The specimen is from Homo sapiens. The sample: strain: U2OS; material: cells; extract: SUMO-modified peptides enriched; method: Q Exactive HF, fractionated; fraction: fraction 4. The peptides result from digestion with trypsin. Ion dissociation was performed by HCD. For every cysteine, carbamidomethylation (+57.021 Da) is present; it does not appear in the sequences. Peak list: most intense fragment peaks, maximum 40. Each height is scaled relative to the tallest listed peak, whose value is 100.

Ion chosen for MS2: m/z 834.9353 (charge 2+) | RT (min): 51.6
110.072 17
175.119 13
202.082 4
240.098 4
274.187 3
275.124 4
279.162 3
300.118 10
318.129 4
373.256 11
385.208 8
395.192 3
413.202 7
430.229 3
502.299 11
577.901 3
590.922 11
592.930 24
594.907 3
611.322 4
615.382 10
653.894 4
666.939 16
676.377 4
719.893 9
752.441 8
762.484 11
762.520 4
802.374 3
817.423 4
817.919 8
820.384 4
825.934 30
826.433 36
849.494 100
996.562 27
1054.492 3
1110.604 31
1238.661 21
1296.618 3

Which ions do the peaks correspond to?
175.12 (y1+ +R), 274.19 (y2+ +V), 373.26 (y3+ +V), 502.30 (y4+ +E), 615.38 (y5+ +I), 752.44 (y6+ +H), 849.49 (y7+ +P), 996.56 (y8+ +F), 1110.60 (y9+ +N), 1238.66 (y10+ +Q), 676.38 (y11++ +L), 719.89 (y12++ +S), 318.13 (b3+ +ETS), 820.38 (b7+), 1054.49 (b9+ +PH), 1296.62 (b11+ +IE), 611.32 (y10-NH3++), 300.12 (b3-H2O+), 413.20 (b4-H2O+), 802.37 (b7-H2O+), 825.93 (prec-H2O++), 826.43 (prec-NH3++), 430.23 (TSLQ internal), 110.07 (imm. H)

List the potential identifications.
ETSLQNFPHIEVVR
Probability: 0.90

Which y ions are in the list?
y1, y2, y3, y4, y5, y6, y7, y8, y9, y10, y11 and y12.

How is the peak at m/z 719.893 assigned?
That peak, m/z 719.893, is y12++: the last 12 residues (SLQNFPHIEVVR), charge 2+.

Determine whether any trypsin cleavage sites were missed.
Count: 0.

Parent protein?
DNA endonuclease RBBP8 (RBBP8, Q99708), residues 787 to 800.